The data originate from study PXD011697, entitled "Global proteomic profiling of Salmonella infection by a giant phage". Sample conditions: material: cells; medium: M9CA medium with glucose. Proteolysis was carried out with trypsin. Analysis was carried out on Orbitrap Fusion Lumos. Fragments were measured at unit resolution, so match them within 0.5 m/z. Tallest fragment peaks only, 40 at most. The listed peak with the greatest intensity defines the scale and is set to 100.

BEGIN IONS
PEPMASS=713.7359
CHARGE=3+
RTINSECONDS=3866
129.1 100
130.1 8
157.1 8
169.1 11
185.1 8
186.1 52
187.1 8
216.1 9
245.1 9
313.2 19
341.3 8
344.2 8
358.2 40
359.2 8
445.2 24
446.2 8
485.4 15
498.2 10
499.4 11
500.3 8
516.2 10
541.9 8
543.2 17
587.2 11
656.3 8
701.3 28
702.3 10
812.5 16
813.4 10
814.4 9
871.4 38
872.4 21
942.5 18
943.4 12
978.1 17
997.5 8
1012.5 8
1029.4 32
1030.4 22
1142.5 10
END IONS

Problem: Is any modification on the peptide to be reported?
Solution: No modification to report.

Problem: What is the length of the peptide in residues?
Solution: Peptide length = 22 residues.

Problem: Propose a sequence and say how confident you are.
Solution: GKPSKPFVGVLSAGINAASPNK - near certain, 99%

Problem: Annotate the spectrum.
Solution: 129.1 (y1-H2O) | 169.1 (b2-NH3) | 186.1 (b2) | 358.2 (y3) | 359.2 (y3 13C) | 445.2 (y4) | 446.2 (y4 13C) | 498.2 (b5) | 499.4 (b10^2+) | 516.2 (y5) | 541.9 (b17^3+) | 587.2 (y6) | 701.3 (y7) | 702.3 (y7 13C) | 812.5 (b17^2+ or y17-H2O^2+) | 814.4 (y8) | 871.4 (y9) | 872.4 (y9 13C) | 942.5 (y10) | 943.4 (y10 13C) | 997.5 (b10) | 1012.5 (y11-NH3) | 1029.4 (y11) | 1030.4 (y11 13C) | 1142.5 (y12)

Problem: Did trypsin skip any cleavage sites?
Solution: No missed sites.